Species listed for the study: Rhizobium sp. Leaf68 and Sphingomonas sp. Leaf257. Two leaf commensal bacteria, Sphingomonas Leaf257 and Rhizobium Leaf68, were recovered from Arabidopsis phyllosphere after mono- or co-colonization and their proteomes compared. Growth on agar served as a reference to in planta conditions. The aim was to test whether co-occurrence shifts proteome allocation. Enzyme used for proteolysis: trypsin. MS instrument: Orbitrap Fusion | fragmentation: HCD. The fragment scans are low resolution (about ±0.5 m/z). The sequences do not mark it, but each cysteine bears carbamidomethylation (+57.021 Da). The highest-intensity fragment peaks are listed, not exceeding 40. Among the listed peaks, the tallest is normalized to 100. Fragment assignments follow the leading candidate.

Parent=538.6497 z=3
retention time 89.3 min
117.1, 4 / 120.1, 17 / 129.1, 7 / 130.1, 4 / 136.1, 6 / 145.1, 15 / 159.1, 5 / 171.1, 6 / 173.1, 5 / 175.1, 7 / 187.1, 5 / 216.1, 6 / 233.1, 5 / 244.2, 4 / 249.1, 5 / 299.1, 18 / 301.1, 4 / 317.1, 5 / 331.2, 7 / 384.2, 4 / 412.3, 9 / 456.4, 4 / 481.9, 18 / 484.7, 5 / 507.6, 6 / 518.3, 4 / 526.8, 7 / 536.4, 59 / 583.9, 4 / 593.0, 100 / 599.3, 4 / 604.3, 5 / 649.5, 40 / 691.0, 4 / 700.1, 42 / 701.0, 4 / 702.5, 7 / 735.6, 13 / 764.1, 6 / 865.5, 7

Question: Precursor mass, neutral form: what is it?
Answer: It is 1612.927 Da, since (m/z − 1.00728) × 3 gives that value.

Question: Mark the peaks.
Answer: 117.1: a2, 145.1: b2, 175.1: y1, 216.1: b3, 299.1: b4-H2O, 317.1: b4, 331.2: y2, 412.3: b5-H2O, 536.4: y10^2, 593.0: y11^2, 599.3: y5-NH3, 649.5: y12^2, 700.1: y13^2, 735.6: y14^2, 764.1: y15^2

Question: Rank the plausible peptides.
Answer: SGATILGALTLGVERR - 99%